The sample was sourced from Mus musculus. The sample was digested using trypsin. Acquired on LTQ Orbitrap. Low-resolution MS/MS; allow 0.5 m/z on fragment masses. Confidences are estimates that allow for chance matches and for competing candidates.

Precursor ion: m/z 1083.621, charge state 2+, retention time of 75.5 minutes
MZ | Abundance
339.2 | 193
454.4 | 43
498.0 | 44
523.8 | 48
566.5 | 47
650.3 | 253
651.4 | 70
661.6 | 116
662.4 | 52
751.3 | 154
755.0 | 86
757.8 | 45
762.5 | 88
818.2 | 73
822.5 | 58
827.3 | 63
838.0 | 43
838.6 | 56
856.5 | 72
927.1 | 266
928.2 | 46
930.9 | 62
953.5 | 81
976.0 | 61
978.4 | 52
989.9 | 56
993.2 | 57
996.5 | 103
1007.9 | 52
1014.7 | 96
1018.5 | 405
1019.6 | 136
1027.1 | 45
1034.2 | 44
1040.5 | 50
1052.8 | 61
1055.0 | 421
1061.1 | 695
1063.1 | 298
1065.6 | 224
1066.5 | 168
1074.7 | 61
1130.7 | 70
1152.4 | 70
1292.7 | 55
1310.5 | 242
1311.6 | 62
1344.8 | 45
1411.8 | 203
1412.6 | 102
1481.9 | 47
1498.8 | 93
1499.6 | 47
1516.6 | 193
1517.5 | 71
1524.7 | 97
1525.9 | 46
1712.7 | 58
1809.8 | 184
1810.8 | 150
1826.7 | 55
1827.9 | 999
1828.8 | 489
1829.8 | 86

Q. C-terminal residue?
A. The residue is lysine (K).

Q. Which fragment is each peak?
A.
| m/z | ion |
|---|---|
| 339.2 | y2 |
| 454.4 | y3 |
| 650.3 | y5 |
| 651.4 | y5 13C |
| 751.3 | y6 |
| 822.5 | y7 |
| 856.5 | b8 |
| 927.1 | y17++ |
| 996.5 | b10-H2O |
| 1014.7 | b10 |
| 1018.5 | y9 |
| 1019.6 | y9 13C |
| 1034.2 | y19++ |
| 1074.7 | precursor-H2O++ |
| 1130.7 | b11-H2O |
| 1152.4 | y10 |
| 1292.7 | y12-H2O |
| 1310.5 | y12 |
| 1311.6 | y12 13C |
| 1344.8 | b13 |
| 1411.8 | y13 |
| 1412.6 | y13 13C |
| 1498.8 | b15-H2O |
| 1516.6 | b15 |
| 1517.5 | b15 13C |
| 1524.7 | y14 |
| 1525.9 | y14 13C |
| 1712.7 | b17 |
| 1809.8 | b18-H2O |
| 1810.8 | b18-H2O 13C |
| 1827.9 | b18 |
| 1828.8 | b18 13C |

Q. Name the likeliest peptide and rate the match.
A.
* VVDSLQLTGTK[Label:13C(6)]PVATPVDWK[Label:13C(6)]	secure

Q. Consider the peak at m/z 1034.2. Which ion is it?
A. What appears at m/z 1034.2 is y19++, namely the last 19 residues (VDSLQLTGTKPVATPVDWK), charge 2+.

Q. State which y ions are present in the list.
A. y2, y3, y5, y6, y7, y9, y10, y12, y13, y14, y17 and y19.

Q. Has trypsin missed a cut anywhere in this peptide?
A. Missed sites: 0.